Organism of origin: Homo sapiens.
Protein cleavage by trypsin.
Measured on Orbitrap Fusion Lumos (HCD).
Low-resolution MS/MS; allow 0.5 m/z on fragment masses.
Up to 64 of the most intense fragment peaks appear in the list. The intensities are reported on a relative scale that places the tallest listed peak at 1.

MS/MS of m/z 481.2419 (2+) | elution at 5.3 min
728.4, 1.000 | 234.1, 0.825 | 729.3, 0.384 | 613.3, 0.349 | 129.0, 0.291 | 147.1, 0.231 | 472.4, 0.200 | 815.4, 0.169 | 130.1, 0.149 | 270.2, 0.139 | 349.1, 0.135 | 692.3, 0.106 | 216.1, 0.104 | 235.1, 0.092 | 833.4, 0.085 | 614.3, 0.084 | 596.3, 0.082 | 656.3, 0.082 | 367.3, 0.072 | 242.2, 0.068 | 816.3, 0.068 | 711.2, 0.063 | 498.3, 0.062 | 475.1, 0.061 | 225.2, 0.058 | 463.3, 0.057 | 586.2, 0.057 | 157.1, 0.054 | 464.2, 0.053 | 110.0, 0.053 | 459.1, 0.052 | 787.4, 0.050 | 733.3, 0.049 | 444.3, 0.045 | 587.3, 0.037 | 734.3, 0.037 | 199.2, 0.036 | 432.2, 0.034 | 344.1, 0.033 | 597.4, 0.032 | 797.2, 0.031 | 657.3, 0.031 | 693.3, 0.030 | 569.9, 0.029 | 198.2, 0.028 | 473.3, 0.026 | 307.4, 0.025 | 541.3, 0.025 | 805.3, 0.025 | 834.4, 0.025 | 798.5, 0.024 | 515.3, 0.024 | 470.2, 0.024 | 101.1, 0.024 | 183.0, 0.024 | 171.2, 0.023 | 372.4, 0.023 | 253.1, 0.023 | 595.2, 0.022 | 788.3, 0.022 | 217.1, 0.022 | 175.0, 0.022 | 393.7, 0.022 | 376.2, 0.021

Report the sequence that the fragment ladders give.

The precursor is at m/z 481.2419, its charge is 2+, and its neutral mass is 960.469 Da.

y ions, from the C-terminus, starting at water plus a proton (19.018):
y1 147.1: +128.1 = K/Q
y2 234.1: +87.0 = S
y3 349.1: +115.0 = D
y5 595.2: +246.1 = possibly D + M, or F + V, or M(+15.99) + V (order not shown)
y6 692.3: +97.1 = P
y7 805.3: +113.0 = L/I
The gap from the last y ion to the whole peptide (MH+) is 156.2, which corresponds to R

We read the b series from the N-terminus, starting from a proton (1.007):
b2 270.2: +269.2 = possibly L/I + R (order not shown)
b3 367.3: +97.1 = P
b4 498.3: +131.0 = M
b5 613.3: +115.0 = D
b6 728.4: +115.1 = D
b7 815.4: +87.0 = S
MH+ - H2O - last b ion: 128.1 = K/Q

Peptide matched to the spectrum: RIPMDDSK, computed mass 960.470 Da. The masses do not tell L from I or K from Q, so that choice is not read from the ladders.

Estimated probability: 99%
Interpreted peaks: 147.1 -> y1; 234.1 -> y2; 349.1 -> y3; 595.2 -> y5; 692.3 -> y6; 805.3 -> y7; 270.2 -> b2; 367.3 -> b3; 498.3 -> b4; 613.3 -> b5; 728.4 -> b6; 815.4 -> b7; 216.1 -> y2-H2O; 253.1 -> b2-NH3; 596.3 -> b5-NH3; 711.2 -> b6-NH3; 242.2 -> a2; 129.0 -> a1 or y1-H2O; 472.4 -> prec-H2O(2+); 597.4 -> b5-NH3 iso1; 614.3 -> b5 iso1; 693.3 -> y6 iso1; 729.3 -> b6 iso1; 816.3 -> b7 iso1